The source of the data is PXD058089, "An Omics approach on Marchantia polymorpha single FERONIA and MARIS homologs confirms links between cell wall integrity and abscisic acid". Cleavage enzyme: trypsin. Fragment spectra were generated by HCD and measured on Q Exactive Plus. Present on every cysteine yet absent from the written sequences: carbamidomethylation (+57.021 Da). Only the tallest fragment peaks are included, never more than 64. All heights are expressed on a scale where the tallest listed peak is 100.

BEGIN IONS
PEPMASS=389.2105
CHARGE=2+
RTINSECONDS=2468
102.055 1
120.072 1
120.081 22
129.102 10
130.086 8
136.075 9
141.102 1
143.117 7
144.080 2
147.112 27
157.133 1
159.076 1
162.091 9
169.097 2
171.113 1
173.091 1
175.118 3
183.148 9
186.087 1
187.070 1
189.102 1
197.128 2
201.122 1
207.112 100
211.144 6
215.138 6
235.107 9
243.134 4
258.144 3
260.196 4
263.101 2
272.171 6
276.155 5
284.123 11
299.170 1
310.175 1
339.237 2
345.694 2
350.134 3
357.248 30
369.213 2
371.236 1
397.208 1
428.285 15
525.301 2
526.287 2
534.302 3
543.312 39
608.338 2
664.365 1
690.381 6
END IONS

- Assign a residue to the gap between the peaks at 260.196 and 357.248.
  The gap is 97.052, which matches proline (P), residue mass 97.053.

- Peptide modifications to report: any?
  None.

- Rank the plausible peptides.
  1. SFDAPIK [near certain]

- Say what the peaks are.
  207.112 → a2
543.312 → y5
357.248 → y3
147.112 → y1
120.081 → imm. F
428.285 → y4
284.123 → int(DAP)
129.102 → y1-H2O
235.107 → b2
183.148 → int(PI-CO)
130.086 → y1-NH3
211.144 → int(PI)
690.381 → y6
260.196 → y2
350.134 → b3
525.301 → y5-H2O
526.287 → y5-NH3
169.097 → int(AP)
263.101 → int(FD)
339.237 → y3-H2O
345.694 → y6 2+
141.102 → int(AP-CO)
187.070 → int(DA)
397.208 → int(DAPI)
159.076 → int(DA-CO)

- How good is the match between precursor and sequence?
  The expected m/z is 389.2107, making the error -0.5 ppm.

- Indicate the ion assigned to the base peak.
  The peak at m/z 207.112 is the ion a2, which here means the first 2 residues (SF), charge 1+, minus CO.

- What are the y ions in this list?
  y1, y2, y3, y4, y5 and y6.

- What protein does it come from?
  Uncharacterized protein (AXG93_2839s1550, A0A176VDW7), residues 262 to 268; it is shared, with other genes numbering 1.